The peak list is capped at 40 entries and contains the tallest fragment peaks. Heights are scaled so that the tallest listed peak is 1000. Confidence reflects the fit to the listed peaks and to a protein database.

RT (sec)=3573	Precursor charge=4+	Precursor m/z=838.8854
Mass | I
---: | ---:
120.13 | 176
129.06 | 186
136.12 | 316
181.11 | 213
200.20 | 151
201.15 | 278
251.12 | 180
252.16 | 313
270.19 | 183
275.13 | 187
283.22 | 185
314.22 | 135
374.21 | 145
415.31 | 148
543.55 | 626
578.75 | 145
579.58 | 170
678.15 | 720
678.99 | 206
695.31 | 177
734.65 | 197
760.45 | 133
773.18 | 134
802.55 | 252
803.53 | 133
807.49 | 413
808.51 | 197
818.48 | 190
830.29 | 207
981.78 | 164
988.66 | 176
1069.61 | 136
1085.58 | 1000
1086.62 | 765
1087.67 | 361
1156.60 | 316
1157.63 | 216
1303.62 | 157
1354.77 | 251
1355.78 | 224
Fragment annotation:
* 802.55 = y6
* 988.66 = y8 +GE
* 1085.58 = y9 +P
* 543.55 = y9²⁺
* 1156.60 = y10 +A
* 1354.77 = y12 +PT
* 678.15 = y12²⁺
* 734.65 = y13²⁺ +L
* 201.15 = b2 +AE
* 314.22 = b3 +I
* 415.31 = b4 +T
* 818.48 = b7 or b15²⁺
* 136.12 = Y immonium
* 803.53 = y6 iso1
* 1086.62 = y9 iso1
* 1157.63 = y10 iso1
* 1355.78 = y12 iso1
Candidate: AEITC(+57.02)QDNGDGSC(+57.02)NISYLPTAPGEYTIHIR (90%)
Precursor mass error: -0.3 ppm | Cleavages seen: 9 of 29 | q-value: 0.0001 | Organism: Exaiptasia diaphana | Observed mass: 3351.512 Da | Order not shown by the fragments: A1-E2, C5-Y17, P19-T20, G23-E24, Y25-R30

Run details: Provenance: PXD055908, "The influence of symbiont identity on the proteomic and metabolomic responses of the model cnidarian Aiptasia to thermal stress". Sample origin: Exaiptasia diaphana. Recorded for this sample: material: host tissue fraction (symbionts removed). The protease used was trypsin. Which instrument and fragmentation? Orbitrap Fusion Lumos and HCD. Expect fragment mass errors of up to 0.5 m/z.